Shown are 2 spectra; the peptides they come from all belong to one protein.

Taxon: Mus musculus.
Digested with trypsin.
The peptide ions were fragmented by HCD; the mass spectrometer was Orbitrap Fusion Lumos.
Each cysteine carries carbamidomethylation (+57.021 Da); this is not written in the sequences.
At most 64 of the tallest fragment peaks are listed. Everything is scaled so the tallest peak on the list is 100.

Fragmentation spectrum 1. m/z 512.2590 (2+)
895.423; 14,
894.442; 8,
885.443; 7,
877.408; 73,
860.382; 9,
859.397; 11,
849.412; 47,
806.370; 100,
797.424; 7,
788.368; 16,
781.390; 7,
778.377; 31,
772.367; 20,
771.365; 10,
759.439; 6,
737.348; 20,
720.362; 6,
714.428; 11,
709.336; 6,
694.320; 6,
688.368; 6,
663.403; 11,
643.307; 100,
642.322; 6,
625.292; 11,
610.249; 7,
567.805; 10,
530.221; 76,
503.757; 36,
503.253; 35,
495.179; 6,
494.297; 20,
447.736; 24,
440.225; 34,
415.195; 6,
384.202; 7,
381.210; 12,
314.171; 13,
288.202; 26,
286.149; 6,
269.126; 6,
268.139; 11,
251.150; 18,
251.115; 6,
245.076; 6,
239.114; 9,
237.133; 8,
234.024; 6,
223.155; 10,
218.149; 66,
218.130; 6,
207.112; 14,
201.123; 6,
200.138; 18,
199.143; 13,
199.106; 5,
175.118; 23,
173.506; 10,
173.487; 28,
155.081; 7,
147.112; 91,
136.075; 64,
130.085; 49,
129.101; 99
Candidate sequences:
1. EREDLYAK - 99%
Identified fragments: y1-H2O = 129.10, y1-NH3 = 130.09, imm(Y) = 136.08, y1 = 147.11, y2-H2O = 200.14, y2-NH3 = 201.12, y2 = 218.15, int(ED) = 245.08, b2-H2O = 268.14, b2-NH3 = 269.13, b2 = 286.15, y3 = 381.21, b3 = 415.20, y7 2+ = 447.74, y4 = 494.30, parent-H2O 2+ = 503.25, parent-H2O 2+ isotope = 503.76, b4 = 530.22, b5-H2O = 625.29, b5 = 643.31, y6-H2O = 720.36, a6 = 778.38, b6-H2O = 788.37, b6 = 806.37, a7 = 849.41, b7-H2O = 859.40, b7-NH3 = 860.38, b7 = 877.41

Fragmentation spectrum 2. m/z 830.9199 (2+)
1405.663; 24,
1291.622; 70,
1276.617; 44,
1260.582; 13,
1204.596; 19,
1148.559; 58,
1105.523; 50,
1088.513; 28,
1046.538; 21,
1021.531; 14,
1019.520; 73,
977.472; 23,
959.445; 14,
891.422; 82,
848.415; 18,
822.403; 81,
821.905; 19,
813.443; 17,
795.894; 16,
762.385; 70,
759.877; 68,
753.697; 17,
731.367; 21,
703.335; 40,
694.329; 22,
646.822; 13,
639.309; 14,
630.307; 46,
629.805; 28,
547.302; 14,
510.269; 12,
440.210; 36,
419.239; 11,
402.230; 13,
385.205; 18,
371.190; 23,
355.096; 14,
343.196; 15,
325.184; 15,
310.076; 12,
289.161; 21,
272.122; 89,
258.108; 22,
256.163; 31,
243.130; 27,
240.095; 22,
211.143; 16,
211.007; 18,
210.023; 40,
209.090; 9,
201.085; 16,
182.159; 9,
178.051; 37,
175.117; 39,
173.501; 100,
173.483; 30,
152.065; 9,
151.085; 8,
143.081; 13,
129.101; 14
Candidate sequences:
1. AALEQEKESQQLMR - 99%
Identified fragments: b2 = 143.08, y1 = 175.12, int(EQ-H2O) = 240.10, int(LE) = 243.13, b3 = 256.16, int(EQ) = 258.11, b4 = 385.21, y3 = 419.24, y8 2+ = 510.27, y4 = 547.30, y10-H2O 2+ = 629.81, y10-NH3 2+ = 630.31, y11-H2O 2+ = 694.33, y11 2+ = 703.34, y12 2+ = 759.88, y6 = 762.39, parent-H2O 2+ = 821.91, parent-NH3 2+ = 822.40, y7 = 891.42, y8 = 1019.52, y9 = 1148.56, y10 = 1276.62, y11 = 1405.66
Probable second peptide in the scan: EAAVSVQEESDLEKK [z=2] - b2 = 201.09, b3 = 272.12, b4 = 371.19, y8 = 977.47, y9 = 1105.52, y10 = 1204.60, y11 = 1291.62

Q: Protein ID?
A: Early endosome antigen 1 (Eea1, Q8BL66).

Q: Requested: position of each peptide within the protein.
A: EREDLYAK (545-552), AALEQEKESQQLMR (1184-1197).

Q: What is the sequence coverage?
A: Together they cover 22 out of 1411 residues (2%).